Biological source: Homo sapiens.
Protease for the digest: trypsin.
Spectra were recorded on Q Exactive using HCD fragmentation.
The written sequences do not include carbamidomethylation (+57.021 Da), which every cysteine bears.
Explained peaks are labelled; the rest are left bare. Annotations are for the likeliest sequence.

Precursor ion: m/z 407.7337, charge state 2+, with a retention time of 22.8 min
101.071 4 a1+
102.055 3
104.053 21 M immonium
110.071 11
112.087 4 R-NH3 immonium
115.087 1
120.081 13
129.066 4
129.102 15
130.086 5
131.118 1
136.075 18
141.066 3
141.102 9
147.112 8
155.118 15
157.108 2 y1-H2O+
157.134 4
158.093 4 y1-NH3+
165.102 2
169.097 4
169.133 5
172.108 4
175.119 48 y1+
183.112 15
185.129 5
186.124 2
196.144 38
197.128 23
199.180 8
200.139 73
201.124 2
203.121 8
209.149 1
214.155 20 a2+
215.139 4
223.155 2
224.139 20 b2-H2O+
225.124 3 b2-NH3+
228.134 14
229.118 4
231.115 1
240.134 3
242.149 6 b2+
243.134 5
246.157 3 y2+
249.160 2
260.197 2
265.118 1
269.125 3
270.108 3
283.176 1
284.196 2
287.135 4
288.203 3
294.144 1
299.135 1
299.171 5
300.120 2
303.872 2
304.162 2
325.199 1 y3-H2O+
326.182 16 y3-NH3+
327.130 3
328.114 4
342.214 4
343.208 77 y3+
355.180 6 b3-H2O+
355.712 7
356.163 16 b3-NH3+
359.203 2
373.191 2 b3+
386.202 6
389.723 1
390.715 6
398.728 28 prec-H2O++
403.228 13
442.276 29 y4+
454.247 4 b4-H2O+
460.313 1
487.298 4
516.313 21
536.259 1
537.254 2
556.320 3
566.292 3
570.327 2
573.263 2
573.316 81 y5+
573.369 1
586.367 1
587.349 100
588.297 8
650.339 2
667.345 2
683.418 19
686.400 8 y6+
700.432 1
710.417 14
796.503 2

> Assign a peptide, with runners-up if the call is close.
QLMVPAR [almost certain, 99%]

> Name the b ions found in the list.
b2 and b3.

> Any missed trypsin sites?
None.